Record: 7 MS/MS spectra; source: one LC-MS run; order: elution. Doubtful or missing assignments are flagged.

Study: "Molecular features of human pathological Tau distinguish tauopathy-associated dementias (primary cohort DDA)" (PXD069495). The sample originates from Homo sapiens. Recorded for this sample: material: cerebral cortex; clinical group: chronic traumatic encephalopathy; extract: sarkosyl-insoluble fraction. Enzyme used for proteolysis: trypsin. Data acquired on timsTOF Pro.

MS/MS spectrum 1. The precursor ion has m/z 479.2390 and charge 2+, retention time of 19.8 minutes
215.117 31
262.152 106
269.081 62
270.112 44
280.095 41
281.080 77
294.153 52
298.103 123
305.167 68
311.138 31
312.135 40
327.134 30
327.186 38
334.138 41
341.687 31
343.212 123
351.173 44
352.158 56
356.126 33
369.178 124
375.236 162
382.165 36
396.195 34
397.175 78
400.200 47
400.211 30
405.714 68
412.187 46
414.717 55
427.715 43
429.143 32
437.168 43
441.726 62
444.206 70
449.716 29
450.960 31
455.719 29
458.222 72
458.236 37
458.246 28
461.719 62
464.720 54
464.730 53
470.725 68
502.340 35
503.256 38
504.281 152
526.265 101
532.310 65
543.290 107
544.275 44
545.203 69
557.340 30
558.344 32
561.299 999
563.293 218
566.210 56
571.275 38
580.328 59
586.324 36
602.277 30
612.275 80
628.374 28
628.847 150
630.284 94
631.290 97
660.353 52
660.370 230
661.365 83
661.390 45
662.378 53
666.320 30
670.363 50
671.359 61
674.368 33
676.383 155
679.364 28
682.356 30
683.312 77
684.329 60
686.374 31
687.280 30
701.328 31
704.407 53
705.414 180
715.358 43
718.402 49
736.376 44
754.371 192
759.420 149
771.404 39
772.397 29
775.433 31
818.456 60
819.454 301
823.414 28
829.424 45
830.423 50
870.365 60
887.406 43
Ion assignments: y2 +SR (262.15) | y3 +L (375.24) | y4 +E (504.28) | y5 +G (561.30) | y6 +V (660.37) | y7 +E[Dehydrated] (771.40) | b3 +GEE[Dehydrated] (298.10) | b4 +V (397.18) | y5-H2O (543.29) | y5-NH3 (544.28) | y7-NH3 (754.37) | y8-H2O^2 (441.73) | b3-H2O (280.10) | a3 (270.11) | a4 (369.18) | prec-NH3^2 (470.73)
Likeliest peptide: GEE[Dehydrated]VGELSR (confidence 60%) or GE[Dehydrated]EVGELSR (confidence 30%)
Localization is not certain.

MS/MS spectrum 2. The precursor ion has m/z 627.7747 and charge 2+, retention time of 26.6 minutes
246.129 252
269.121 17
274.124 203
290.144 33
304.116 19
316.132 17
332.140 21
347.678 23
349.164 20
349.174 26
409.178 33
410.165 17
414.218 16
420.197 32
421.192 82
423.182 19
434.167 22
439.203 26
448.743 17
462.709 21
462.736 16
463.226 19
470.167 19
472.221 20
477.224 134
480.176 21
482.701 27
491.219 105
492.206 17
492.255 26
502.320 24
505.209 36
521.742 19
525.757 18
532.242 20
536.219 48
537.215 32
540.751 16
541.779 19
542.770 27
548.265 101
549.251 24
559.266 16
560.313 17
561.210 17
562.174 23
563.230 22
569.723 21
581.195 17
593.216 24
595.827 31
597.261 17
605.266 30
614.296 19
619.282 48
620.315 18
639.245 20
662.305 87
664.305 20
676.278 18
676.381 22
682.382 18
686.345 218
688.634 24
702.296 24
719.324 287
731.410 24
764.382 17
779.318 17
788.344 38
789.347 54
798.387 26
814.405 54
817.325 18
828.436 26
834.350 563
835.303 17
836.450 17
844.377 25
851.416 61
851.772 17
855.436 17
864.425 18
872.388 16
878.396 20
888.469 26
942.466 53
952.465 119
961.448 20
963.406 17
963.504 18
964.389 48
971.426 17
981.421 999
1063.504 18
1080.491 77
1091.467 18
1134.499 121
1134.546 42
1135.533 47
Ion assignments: y2 +C[Propionamide]R (349.16) | y3 +A (420.20) | y4 +G (477.22) | y5 +A (548.27) | y6 +N (662.31) | y7 +G (719.32) | y8 +N[Deamidated] (834.35) | y9 +F (981.42) | y9^2 (491.22) | y10 +V (1080.49) | y10^2 (540.75) | b2 +C[Propionamide]V (274.12) | b3 +F (421.19) | b4 +N[Deamidated] (536.22) | y2-NH3 (332.14) | y7-NH3 (702.30) | y9-NH3 (964.39) | y9-NH3^2 (482.70) | y10-NH3^2 (532.24) | b8-H2O (817.33) | a2 (246.13) | internal FN[Deamidated]GN (434.17)
Likeliest peptide: C[Propionamide]VFN[Deamidated]GNAGAC[Propionamide]R (confidence 99%)

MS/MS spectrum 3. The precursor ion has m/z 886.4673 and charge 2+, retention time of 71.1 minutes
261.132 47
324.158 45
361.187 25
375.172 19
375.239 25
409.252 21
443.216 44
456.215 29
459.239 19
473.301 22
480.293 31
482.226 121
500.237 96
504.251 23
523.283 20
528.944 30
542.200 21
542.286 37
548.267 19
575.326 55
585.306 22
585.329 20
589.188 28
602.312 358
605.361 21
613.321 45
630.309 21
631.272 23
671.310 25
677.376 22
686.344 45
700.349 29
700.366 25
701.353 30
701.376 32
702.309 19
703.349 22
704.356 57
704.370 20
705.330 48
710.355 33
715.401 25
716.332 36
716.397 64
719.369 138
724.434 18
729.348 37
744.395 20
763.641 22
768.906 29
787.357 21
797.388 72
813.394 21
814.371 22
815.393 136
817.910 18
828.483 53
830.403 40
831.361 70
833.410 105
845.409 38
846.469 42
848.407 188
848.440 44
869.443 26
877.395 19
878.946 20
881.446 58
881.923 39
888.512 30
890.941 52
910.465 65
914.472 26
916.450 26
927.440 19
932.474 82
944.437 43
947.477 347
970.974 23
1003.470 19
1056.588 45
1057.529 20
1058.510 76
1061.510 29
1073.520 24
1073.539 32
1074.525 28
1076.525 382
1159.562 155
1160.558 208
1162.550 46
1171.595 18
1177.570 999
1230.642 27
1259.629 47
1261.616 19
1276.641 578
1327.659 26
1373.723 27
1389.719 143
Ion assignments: y6 (602.31) | y7 +I (715.40) | y8 +L (828.48) | y10 +DI (1056.59) | y11 +C[Propionamide] (1230.64) | b5 (542.29) | b6 +C[Propionamide] (716.33) | b7 +D (831.36) | b8 +I (944.44) | b9 +L (1057.53) | y12-H2O (1327.66) | y13-NH3^2 (700.35) | b4-H2O (409.25) | a8 (916.45)
Likeliest peptide: ILEADC[Propionamide]DILIPAASEK (confidence 70%) or anything else (confidence 30%)

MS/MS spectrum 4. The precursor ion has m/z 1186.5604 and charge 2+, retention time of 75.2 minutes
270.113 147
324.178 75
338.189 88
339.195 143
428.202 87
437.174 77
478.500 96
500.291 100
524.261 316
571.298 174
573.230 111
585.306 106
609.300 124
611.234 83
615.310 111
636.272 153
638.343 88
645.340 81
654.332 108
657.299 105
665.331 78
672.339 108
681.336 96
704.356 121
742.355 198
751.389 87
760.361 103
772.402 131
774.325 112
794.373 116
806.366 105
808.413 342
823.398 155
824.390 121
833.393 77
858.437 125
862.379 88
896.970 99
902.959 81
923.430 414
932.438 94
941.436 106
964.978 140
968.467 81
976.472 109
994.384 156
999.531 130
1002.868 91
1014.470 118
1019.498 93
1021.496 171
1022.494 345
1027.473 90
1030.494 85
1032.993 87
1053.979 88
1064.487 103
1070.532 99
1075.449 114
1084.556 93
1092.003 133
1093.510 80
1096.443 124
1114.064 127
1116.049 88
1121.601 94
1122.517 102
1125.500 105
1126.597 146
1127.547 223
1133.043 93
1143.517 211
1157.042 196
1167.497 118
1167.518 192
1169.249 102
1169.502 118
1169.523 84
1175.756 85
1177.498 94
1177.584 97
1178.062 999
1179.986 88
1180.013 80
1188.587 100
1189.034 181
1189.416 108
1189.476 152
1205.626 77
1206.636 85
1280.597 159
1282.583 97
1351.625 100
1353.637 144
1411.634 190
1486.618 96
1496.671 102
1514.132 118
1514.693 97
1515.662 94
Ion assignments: y2 +YR (338.19) | y3 +W (524.26) | y5 +NL (751.39) | y6 +G (808.41) | y7 +N[Deamidated] (923.43) | y9 +DE (1167.50) | y10 +L (1280.60) | y11 +A (1351.63) | y12 +Y (1514.69) | y20^2 (1122.52) | b7 (672.34) | b9 +SV (858.44) | b10 +Y (1021.50) | b12 +AL (1205.63) | y12-H2O (1496.67) | y19-NH3^2 (1064.49) | b7-H2O (654.33) | b12-NH3 (1188.59) | prec-NH3^2 (1178.06) | b12 13C (1206.64)
Likeliest peptide: QVSAGQTSVYALDEN[Deamidated]GNLWYR (confidence 98%)

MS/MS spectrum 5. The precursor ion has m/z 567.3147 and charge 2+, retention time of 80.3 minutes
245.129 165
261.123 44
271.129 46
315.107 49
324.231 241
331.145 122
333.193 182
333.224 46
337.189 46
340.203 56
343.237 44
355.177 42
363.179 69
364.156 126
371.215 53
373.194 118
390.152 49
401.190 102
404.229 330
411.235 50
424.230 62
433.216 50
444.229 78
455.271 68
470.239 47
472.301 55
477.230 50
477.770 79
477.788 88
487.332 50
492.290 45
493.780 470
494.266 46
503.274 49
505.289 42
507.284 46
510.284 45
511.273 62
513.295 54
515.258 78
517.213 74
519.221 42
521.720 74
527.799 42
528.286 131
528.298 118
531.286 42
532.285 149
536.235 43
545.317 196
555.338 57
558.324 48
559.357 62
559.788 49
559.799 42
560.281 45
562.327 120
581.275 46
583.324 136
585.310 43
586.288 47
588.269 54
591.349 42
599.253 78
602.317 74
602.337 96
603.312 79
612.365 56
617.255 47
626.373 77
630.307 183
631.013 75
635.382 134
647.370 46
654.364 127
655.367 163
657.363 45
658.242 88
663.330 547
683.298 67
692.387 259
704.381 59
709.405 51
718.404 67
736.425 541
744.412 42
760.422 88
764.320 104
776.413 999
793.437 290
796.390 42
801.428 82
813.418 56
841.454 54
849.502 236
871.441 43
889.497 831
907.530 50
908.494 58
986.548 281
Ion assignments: y2 +WK (333.19) | y3 +A (404.23) | y4 +Q (532.29) | y5 +M (663.33) | y6 +L (776.41) | y7 +L (889.50) | y8 +P (986.55) | y8^2 (493.78) | b2 +FP (245.13) | b5 +LLM (602.34) | b7 +QA (801.43) | y4-NH3 (515.26) | b3-H2O (340.20) | internal PLL (324.23) | internal MQA (331.15) | internal LMQA (444.23) | internal PLLM (455.27) | internal PLLMQ (583.32) | internal PLLMQA (654.36)
Likeliest peptide: FPLLMQAWK (confidence 99%)

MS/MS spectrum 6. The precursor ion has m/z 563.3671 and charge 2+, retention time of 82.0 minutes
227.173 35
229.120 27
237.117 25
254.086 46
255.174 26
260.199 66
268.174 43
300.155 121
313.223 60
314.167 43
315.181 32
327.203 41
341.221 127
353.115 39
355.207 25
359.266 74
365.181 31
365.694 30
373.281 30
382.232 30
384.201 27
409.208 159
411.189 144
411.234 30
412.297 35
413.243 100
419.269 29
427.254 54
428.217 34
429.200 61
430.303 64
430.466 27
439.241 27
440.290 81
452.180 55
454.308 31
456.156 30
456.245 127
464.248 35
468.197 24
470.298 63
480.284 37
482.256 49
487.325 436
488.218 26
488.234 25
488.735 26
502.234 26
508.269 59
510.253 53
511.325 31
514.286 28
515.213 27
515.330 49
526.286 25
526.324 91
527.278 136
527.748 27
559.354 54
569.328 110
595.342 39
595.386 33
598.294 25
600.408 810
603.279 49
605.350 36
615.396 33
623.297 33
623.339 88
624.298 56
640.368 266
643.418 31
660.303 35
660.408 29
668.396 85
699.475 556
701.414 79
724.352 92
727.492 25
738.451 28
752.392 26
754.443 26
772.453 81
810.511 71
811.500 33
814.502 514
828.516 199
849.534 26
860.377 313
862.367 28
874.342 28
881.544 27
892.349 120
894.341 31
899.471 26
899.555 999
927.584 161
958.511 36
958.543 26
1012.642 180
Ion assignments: y2 +IK (260.20) | y3 +I (373.28) | y4 +N (487.33) | y5 +I (600.41) | y6 +V (699.48) | y7 +E (828.52) | y8 +A (899.56) | y9 +L (1012.64) | b2 +LL (227.17) | b4 +AE (427.25) | b5 +V (526.32) | y4-NH3 (470.30) | y7-H2O (810.51) | y7-NH3 (811.50) | y8-H2O (881.54) | internal EV (229.12) | internal AEV (300.16) | internal VIN (327.20) | internal VINI (440.29) | internal EVIN (456.25)
Likeliest peptide: LLAEVINIIK (confidence 99%)

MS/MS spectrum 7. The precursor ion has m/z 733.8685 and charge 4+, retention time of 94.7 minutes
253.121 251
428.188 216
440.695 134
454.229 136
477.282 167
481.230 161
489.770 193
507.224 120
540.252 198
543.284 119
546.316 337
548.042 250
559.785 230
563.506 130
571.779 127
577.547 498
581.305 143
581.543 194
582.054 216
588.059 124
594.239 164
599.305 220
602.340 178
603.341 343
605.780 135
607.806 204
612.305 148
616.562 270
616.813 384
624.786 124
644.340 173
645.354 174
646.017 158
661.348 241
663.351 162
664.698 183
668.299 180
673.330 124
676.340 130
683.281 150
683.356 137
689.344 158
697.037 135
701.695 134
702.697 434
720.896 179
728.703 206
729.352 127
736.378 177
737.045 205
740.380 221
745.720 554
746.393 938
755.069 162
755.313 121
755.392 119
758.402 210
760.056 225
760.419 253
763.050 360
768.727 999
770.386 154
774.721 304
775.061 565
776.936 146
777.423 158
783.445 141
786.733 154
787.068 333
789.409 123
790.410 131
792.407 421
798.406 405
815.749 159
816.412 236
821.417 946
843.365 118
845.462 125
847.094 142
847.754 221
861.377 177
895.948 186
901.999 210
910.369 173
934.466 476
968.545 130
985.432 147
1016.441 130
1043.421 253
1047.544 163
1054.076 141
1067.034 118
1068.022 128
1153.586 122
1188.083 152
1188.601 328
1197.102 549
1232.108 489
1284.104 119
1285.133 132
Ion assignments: y2 +AY (253.12) | y4 +C[Propionamide]I (540.25) | b6 (663.35) | b9^2 +TTI (489.77) | b10^2 +L (546.32) | b11^2 +N (603.34) | b14^2 +PHI (776.94) | b15^2 +H (845.46) | b16^2 +L (902.00) | b17^3 +M (645.35) | b19^3 +GD (702.70) | b20^3 +E (745.72) | b21^3 +S (774.72) | b22^2 +A (1197.10) | b22^3 (798.41) | b23^2 +C[Propionamide] (1284.10) | b7-H2O (746.39) | b22-H2O^2 (1188.08) | b22-NH3^2 (1188.60) | prec-H2O^4 (729.35) | b21^3 13C (775.06)
Likeliest peptide: NSKPVHTTILNPHIHLMGDESAC[Propionamide]IAY (confidence 99%)